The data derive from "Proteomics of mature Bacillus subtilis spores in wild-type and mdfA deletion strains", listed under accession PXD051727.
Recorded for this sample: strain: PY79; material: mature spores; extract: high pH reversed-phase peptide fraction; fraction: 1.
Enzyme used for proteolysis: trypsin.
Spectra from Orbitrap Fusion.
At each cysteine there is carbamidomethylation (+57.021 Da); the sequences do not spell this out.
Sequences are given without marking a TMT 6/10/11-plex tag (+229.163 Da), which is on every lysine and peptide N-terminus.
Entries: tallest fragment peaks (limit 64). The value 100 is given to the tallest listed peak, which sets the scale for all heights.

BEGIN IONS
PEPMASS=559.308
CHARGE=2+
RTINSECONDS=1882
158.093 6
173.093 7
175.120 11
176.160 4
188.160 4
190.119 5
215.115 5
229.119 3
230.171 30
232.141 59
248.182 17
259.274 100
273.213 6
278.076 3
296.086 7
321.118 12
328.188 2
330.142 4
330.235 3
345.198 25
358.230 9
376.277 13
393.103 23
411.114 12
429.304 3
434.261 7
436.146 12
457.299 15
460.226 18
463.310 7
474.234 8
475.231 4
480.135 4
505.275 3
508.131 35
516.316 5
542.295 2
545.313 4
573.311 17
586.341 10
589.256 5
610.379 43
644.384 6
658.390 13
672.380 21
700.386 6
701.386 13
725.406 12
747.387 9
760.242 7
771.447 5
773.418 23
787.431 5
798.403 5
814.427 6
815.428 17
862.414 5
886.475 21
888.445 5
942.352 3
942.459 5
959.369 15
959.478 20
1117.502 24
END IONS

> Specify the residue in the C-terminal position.
Arginine, R.

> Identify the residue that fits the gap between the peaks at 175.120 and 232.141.
The match is glycine (G): gap 57.021, residue mass 57.021.

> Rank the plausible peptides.
#1 N[+0.9840]DIVVDGR, very strong

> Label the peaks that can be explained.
{"y1-NH3": 158.093, "y1": 175.120, "y2-NH3": 215.115, "whole tag": 230.171, "y2": 232.141, "internal DIV": 328.188, "y3-NH3": 330.142, "b1": 345.198, "b2": 460.226, "b3": 573.311, "a4": 644.384, "y6": 658.390, "b4": 672.380, "b5": 771.447, "y7": 773.418, "b6": 886.475}

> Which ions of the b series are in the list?
b1, b2, b3, b4, b5 and b6.